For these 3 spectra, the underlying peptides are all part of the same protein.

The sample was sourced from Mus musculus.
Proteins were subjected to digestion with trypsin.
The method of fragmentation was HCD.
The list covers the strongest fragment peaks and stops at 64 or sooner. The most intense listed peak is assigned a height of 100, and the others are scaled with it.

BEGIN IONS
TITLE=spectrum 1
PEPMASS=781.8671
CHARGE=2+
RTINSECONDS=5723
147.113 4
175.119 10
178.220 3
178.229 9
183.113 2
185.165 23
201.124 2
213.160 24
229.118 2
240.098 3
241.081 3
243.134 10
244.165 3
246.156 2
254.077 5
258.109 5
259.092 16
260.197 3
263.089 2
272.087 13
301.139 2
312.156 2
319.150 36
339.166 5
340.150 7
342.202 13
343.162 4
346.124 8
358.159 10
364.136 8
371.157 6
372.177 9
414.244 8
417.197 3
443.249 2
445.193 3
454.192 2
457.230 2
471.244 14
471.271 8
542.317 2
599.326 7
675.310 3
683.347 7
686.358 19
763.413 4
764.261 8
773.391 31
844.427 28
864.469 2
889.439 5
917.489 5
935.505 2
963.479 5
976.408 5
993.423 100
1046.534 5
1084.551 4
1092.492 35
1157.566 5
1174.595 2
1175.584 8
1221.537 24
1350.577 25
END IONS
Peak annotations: {"175.12": "y1", "246.16": "y2", "414.24": "y4", "471.27": "y5", "599.33": "y6", "686.36": "y7", "773.39": "y8", "844.43": "y9", "993.42": "y10", "1221.54": "y12", "1350.58": "y13", "213.16": "b2", "342.20": "b3", "471.24": "b4", "185.17": "a2", "443.25": "a4", "201.12": "internal-EV-CO", "229.12": "internal-EV", "241.08": "internal-EE-H2O", "243.13": "internal-LE", "259.09": "internal-EE", "340.15": "internal-EEV-H2O", "358.16": "internal-EEV", "372.18": "internal-LEE"}
Putative IDs:
  VLEEVC(+45.99)ASSQGPAAR (0.99)

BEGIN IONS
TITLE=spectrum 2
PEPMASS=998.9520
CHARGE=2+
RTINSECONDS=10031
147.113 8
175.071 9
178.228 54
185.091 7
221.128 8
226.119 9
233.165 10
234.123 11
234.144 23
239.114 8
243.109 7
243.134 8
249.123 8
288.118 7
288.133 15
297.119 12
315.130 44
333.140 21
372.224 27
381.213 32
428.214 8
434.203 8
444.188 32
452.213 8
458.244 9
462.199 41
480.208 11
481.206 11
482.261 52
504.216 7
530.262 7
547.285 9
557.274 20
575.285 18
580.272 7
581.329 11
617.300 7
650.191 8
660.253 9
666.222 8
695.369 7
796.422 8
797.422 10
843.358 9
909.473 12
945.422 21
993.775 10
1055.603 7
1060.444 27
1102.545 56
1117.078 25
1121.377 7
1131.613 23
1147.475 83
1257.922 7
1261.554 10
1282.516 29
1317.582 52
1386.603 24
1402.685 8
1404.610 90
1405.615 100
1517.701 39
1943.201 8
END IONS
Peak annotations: {"147.11": "y1", "234.14": "y2", "381.21": "y3", "482.26": "y4", "581.33": "y5", "695.37": "y6", "796.42": "y7", "945.42": "y8", "1060.44": "y9", "1147.48": "y10", "1317.58": "y12", "1404.61": "y13", "1517.70": "y14", "175.07": "b2", "333.14": "b4", "480.21": "b5", "1386.60": "y13-H2O", "315.13": "b4-H2O", "462.20": "b5-H2O", "575.29": "b6-H2O", "452.21": "a5", "221.13": "internal-TF-CO", "249.12": "internal-TF", "1405.62": "y13 isotope"}
Putative IDs:
  SSGTFLSGLSDC(+45.99)TNVTFSK (0.99)

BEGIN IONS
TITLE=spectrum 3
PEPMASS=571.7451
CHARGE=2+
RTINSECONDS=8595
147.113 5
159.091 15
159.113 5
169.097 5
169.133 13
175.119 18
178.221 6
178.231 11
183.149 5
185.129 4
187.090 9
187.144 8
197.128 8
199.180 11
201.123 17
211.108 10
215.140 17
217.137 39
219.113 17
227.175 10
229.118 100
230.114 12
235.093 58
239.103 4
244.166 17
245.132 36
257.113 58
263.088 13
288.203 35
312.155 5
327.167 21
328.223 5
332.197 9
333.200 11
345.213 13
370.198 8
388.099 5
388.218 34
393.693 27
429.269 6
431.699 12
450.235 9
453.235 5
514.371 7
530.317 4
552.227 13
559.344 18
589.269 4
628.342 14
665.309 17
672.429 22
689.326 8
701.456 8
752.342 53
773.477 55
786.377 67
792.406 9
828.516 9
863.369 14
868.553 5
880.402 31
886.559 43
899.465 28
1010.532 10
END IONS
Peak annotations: {"175.12": "y1", "288.20": "y2", "552.23": "y4", "665.31": "y5", "752.34": "y6", "880.40": "y7", "263.09": "b2", "863.37": "y7-NH3", "431.70": "y7-H2O++", "235.09": "a2"}
Putative IDs:
  C(+45.99)LQSLC(+45.99)DLR (0.99)

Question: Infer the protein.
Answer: RRP12-like protein (Rrp12, Q6P5B0).

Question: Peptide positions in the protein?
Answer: SSGTFLSGLSDCTNVTFSK (91-109), CLQSLCDLR (513-521), VLEEVCASSQGPAAR (795-809).

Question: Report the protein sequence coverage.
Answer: The covered part amounts to 43 of 1295 residues (3%).